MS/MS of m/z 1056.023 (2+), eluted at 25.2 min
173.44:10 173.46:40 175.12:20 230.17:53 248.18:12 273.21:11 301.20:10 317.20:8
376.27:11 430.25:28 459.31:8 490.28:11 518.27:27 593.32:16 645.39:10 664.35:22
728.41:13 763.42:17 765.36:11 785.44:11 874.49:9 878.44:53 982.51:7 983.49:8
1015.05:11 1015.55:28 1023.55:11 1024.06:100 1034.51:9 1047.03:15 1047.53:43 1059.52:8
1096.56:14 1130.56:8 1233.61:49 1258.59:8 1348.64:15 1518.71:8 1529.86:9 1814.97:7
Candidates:
  (tmt)-AEYAVDHNNGTGALFFR (90%)
Modified residues: a TMT 6/10/11-plex tag on the N-terminus | Backbone bonds with an ion: 10 of 16 | Precursor neutral mass: 2110.031 Da | Order taken from the database: N9-A13, L14-F16
Annotated peaks:
m/z 175.12: y1
m/z 230.17: cleaved tag
m/z 273.21: a1
m/z 301.20: b1
m/z 430.25: b2
m/z 593.32: b3
m/z 664.35: b4
m/z 763.42: b5
m/z 765.36: b13++
m/z 878.44: b6
m/z 982.51: y9
m/z 1047.03: prec-H2O++
m/z 1047.53: prec-NH3++
m/z 1096.56: y10
m/z 1233.61: y11
m/z 1348.64: y12

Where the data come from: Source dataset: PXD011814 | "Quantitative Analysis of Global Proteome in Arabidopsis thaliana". In terms of species, the sample is from Arabidopsis thaliana. Conditions of this sample: material: seedling. Peptides were generated by digestion with trypsin. Run on Q Exactive, fragmented with HCD.